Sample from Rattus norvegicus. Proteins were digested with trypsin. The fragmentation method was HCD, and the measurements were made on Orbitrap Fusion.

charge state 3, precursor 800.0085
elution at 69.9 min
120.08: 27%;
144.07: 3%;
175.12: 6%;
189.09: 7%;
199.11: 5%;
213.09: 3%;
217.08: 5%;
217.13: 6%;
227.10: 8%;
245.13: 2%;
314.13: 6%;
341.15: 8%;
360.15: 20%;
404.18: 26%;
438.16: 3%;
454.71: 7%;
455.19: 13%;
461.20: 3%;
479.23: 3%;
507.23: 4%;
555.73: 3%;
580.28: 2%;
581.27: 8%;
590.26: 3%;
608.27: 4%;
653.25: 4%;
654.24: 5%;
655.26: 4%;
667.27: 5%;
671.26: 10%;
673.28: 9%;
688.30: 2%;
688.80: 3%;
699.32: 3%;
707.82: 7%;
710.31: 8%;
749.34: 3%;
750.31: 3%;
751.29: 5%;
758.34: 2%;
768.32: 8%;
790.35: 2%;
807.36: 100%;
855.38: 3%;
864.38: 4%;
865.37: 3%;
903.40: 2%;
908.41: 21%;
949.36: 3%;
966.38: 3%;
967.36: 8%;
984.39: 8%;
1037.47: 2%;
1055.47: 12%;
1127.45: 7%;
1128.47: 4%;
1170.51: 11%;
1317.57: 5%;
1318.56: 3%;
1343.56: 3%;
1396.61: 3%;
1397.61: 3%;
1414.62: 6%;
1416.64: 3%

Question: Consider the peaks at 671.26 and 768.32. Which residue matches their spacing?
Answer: They sit 97.06 apart, and that matches proline (P) (residue mass 97.05).

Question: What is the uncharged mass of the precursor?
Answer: 2397.004 Da, the result of (m/z minus 1.00728) times 3.

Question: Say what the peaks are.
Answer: 175.12 = y1 +R, 581.27 = y4 +NYE, 710.31 = y5 +E, 807.36 = y6 +P, 404.18 = y6²⁺, 908.41 = y7 +T, 454.71 = y7²⁺, 1055.47 = y8 +F, 1170.51 = y9 +D, 1317.57 = y10 +F, 1414.62 = y11 +P, 707.82 = y11²⁺, 758.34 = y12²⁺ +T, 864.38 = y14²⁺ +PD, 217.08 = b2 +DT, 314.13 = b3 +P, 671.26 = b6 +ENN, 768.32 = b7 +P, 984.39 = b9 +DT, 1037.47 = y8-H2O, 1396.61 = y11-H2O, 1397.61 = y11-NH3, 749.34 = y12-H2O²⁺, 855.38 = y14-H2O²⁺, 653.25 = b6-H2O, 654.24 = b6-NH3, 750.31 = b7-H2O, 751.29 = b7-NH3, 966.38 = b9-H2O, 967.36 = b9-NH3, 189.09 = a2, 199.11 = int. TP, 213.09 = int. PD, 217.13 = int. PF-CO, 227.10 = int. PE, 245.13 = int. PF, 341.15 = int. PEN, 360.15 = int. PFD, 455.19 = int. PENN, 461.20 = int. DTPF, 507.23 = int. PFDF, 667.27 = int. PENNPD, 673.28 = int. PDTPFD, 120.08 = imm. F

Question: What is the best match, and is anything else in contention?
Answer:
- DTPENNPDTPFDFTPENYER (prob. 0.99)